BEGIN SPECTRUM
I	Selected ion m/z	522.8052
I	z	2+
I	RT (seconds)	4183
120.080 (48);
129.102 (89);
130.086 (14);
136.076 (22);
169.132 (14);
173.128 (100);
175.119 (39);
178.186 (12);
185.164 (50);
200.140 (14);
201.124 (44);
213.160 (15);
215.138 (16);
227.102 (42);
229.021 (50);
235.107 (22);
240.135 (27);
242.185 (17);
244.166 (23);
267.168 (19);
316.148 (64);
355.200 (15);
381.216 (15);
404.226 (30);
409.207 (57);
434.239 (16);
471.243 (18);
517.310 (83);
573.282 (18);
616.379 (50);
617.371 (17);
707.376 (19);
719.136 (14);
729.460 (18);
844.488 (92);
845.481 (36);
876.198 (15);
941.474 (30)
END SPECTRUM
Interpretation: SIDLVLAASR - near certain
Formula: C45H81N13O15 | Theoretical neutral mass: 1043.5975 Da | Intensity explained: 46% | Bonds covered: 6 of 9 | Organism: Homo sapiens | Order taken from the database: S1-I2, A7-S9
Peak identities: {"a2": 173.13, "y1": 175.12, "internal LV-CO": 185.16, "b2": 201.12, "internal LV": 213.16, "b3": 316.15, "y4": 404.23, "y5": 517.31, "y6": 616.38, "y7": 729.46, "y8": 844.49}

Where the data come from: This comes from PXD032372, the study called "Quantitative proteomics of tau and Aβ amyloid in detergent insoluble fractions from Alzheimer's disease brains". The specimen is from Homo sapiens. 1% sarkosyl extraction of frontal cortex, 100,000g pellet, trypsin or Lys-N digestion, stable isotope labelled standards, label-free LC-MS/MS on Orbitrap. Recorded for this sample: material: frontal cortex; clinical group: Alzheimer's disease. The protease here was trypsin. Spectra were recorded on Orbitrap Eclipse using HCD fragmentation.